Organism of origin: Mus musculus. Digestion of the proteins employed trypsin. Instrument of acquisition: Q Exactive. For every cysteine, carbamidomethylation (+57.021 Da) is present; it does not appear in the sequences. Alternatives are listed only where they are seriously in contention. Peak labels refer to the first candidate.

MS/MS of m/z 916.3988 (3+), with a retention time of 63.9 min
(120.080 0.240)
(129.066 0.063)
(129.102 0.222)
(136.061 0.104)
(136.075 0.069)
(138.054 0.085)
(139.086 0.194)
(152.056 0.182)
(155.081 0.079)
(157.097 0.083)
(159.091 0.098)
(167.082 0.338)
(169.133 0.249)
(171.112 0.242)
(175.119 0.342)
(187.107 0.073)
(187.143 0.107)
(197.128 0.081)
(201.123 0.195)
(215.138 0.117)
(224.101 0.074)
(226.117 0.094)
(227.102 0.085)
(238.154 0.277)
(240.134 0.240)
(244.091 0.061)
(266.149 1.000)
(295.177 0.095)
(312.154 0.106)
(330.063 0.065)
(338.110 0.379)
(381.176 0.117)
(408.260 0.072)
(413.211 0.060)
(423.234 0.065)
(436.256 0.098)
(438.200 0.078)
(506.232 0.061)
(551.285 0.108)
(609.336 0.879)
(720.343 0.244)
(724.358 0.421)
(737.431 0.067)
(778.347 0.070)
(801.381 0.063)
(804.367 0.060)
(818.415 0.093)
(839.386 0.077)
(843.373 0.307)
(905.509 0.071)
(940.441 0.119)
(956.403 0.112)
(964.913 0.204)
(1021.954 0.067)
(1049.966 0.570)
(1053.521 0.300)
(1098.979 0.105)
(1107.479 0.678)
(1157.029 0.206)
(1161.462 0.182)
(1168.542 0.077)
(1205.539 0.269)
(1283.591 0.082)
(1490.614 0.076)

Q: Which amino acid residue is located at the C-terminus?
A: Arginine [R].

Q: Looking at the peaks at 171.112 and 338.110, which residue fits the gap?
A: Peak-to-peak difference 166.998; matches serine (S) with phosphorylation, residue mass 166.998.

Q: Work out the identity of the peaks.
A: 175.119 y1 +R; 423.234 y3 +FT; 609.336 y5 +SV; 724.358 y6 +D; 839.386 y7 +D; 940.441 y8 +T; 1053.521 y9 +L; 1168.542 y10 +D; 720.343 y12(2+) +RD; 843.373 y14(2+) +MD; 964.913 y16(2+) +QD; 1049.966 y18(2+) +GL; 1107.479 y19(2+) +D; 1205.539 y21(2+) +PV; 171.112 b2 +LG; 338.110 b3 +S[Phospho]; 956.403 y16-17(2+); 240.134 b3-98; 436.256 b5-98; 551.285 b6-98; 169.133 PV-28 internal; 187.107 SV internal; 187.143 LT-28 internal; 197.128 PV internal; 215.138 LT internal; 244.091 QD internal; 312.154 PVD internal; 120.080 F immonium

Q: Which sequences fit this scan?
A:
* LGS[Phospho]PVDGLQDMDRDDLTDDSVFTR, 0.99

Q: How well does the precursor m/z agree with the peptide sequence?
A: m/z (calc) = 916.4004; error = -1.7 ppm.

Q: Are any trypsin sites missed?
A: 1 missed: after R13.

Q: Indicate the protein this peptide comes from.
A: Zinc finger protein 318 (Znf318, Q99PP2), residues 203 to 226.

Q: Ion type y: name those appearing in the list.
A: y1, y3, y5, y6, y7, y8, y9, y10, y12, y14, y16, y18, y19 and y21.